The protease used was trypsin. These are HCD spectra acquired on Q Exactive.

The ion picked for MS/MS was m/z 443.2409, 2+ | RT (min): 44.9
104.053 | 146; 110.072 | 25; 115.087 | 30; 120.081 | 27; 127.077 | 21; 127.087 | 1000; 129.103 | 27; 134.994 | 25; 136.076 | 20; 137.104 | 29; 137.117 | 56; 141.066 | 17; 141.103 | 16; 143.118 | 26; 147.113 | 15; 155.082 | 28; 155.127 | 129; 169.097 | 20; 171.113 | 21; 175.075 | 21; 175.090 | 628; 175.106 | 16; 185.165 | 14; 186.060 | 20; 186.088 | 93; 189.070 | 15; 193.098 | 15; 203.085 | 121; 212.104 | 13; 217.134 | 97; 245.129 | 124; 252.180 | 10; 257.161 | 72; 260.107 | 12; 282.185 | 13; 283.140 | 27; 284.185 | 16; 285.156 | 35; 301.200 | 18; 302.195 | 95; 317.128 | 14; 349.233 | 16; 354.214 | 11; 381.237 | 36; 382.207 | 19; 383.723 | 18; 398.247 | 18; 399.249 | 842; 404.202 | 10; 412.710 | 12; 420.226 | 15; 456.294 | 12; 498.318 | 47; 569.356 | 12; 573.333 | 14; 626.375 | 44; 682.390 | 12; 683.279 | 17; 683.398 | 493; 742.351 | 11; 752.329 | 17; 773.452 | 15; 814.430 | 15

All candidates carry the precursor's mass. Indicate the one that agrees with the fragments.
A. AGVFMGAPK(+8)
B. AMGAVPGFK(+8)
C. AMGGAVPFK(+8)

Answer: C

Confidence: almost certain, 99%
Peaks accounted for: 155.13 [y1]; 302.20 [y2]; 399.25 [y3]; 498.32 [y4]; 569.36 [y5]; 626.38 [y6]; 683.40 [y7]; 203.09 [b2]; 260.11 [b3]; 317.13 [b4]; 137.12 [y1-H2O]; 284.19 [y2-H2O]; 381.24 [y3-H2O]; 175.09 [a2]; 143.12 [int(AV-CO)]; 171.11 [int(AV)]; 186.09 [int(GGA)]; 189.07 [int(MG)]; 217.13 [int(PF-CO)]; 245.13 [int(PF)]; 285.16 [int(GGAV)]; 104.05 [imm. M]; 120.08 [imm. F]